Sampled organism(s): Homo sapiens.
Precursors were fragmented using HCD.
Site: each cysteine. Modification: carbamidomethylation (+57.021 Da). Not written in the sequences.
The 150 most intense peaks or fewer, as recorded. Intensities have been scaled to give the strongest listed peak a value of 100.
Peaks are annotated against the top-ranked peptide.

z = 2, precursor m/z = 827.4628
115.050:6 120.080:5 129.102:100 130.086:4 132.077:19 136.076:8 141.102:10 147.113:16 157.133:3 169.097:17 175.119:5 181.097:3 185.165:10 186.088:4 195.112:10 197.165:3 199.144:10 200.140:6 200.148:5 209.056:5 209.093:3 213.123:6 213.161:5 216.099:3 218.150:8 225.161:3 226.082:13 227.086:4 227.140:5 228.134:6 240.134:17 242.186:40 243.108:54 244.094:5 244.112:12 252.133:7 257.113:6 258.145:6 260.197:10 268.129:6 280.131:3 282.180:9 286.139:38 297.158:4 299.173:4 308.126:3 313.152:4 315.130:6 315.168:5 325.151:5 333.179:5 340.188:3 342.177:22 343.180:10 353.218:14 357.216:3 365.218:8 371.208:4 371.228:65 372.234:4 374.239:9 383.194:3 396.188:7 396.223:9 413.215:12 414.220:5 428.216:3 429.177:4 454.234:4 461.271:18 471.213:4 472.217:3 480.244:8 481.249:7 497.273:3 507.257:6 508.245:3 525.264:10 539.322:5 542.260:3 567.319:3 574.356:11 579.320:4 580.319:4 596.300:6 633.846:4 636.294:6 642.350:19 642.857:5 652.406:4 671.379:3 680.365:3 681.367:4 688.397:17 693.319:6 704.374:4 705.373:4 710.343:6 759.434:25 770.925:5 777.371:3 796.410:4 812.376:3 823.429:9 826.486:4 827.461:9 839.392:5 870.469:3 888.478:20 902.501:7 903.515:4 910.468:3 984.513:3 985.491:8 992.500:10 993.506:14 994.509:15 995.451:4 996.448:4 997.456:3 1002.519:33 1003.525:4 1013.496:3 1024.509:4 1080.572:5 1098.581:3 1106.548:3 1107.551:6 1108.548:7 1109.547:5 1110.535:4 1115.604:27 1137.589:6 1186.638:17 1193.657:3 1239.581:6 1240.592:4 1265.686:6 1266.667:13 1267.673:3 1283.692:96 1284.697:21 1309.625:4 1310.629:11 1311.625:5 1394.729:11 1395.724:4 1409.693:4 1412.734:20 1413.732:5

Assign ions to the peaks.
[(129.102, "y1-H2O"), (130.086, "y1-NH3"), (141.102, "PA-CO internal"), (147.113, "y1"), (169.097, "PA internal"), (186.088, "AN internal"), (200.140, "LN-CO internal"), (216.099, "NE-CO internal"), (225.161, "b2-NH3"), (226.082, "NE-H2O internal"), (227.086, "NE-H2O internal isotope"), (228.134, "LN internal"), (240.134, "KE-H2O internal"), (242.186, "b2"), (244.094, "NE internal"), (258.145, "KE internal"), (260.197, "y2"), (282.180, "PAL internal"), (299.173, "ALN internal"), (315.130, "NEA internal"), (315.168, "NLS internal"), (353.218, "b3-H2O"), (357.216, "y3-NH3"), (371.228, "b3"), (372.234, "b3 isotope"), (374.239, "y3"), (396.223, "PALN internal"), (428.216, "ALNE internal"), (461.271, "y4"), (525.264, "PALNE internal"), (539.322, "b5"), (574.356, "y5"), (596.300, "PALNEA internal"), (642.350, "y12++"), (642.857, "y12++ isotope"), (652.406, "b6"), (688.397, "y6"), (759.434, "y7"), (770.925, "y14++"), (827.461, "prec++"), (870.469, "y8-H2O"), (888.478, "y8"), (984.513, "y9-H2O"), (985.491, "y9-NH3"), (1002.519, "y9"), (1003.525, "y9 isotope"), (1080.572, "b10"), (1098.581, "y10-NH3"), (1115.604, "y10"), (1186.638, "y11"), (1193.657, "b11"), (1265.686, "y12-H2O"), (1266.667, "y12-NH3"), (1267.673, "y12-NH3 isotope"), (1283.692, "y12"), (1284.697, "y12 isotope"), (1394.729, "b13"), (1395.724, "b13 isotope"), (1412.734, "y13"), (1413.732, "y13 isotope")]

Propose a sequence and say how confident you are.
1) LKEPALNEANLSNLK - secure, 99%

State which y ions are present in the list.
y1, y2, y3, y4, y5, y6, y7, y8, y9, y10, y11, y12, y13 and y14.

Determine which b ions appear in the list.
b2, b3, b5, b6, b10, b11 and b13.

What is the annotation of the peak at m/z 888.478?
m/z 888.478 is identified as y8, representing the last 8 residues (EANLSNLK), charge 1+.